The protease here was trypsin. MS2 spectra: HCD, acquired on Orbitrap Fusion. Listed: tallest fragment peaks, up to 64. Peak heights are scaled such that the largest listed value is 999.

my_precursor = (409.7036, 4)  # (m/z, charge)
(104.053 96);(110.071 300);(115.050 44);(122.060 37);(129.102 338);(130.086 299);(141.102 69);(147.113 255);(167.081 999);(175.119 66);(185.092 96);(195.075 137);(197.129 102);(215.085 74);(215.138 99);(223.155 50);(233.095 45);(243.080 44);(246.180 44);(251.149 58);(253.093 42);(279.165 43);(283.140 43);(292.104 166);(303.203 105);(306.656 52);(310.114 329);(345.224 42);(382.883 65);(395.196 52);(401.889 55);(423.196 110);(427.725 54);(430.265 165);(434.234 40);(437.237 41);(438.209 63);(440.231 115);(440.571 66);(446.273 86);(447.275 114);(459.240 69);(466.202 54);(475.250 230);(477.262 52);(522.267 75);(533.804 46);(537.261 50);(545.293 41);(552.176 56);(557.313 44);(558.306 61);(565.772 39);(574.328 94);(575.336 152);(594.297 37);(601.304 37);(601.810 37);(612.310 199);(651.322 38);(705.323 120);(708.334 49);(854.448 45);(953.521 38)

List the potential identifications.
{"EMGDHLVK(gg)HGDGVK": 0.99}

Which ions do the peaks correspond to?
104.053 imm M; 110.071 imm H; 129.102 y1-H2O; 130.086 y1-NH3; 147.113 y1; 233.095 a2; 243.080 b2-H2O; 246.180 y2; 303.203 y3; 306.656 y6++; 310.114 int. GDH; 401.889 y10+++; 423.196 int. GDHL; 427.725 y7++; 440.231 y11+++; 459.240 y12+++; 475.250 y5; 477.262 y8++; 533.804 y9++; 594.297 y6-H2O; 612.310 y6; 854.448 y7; 953.521 y8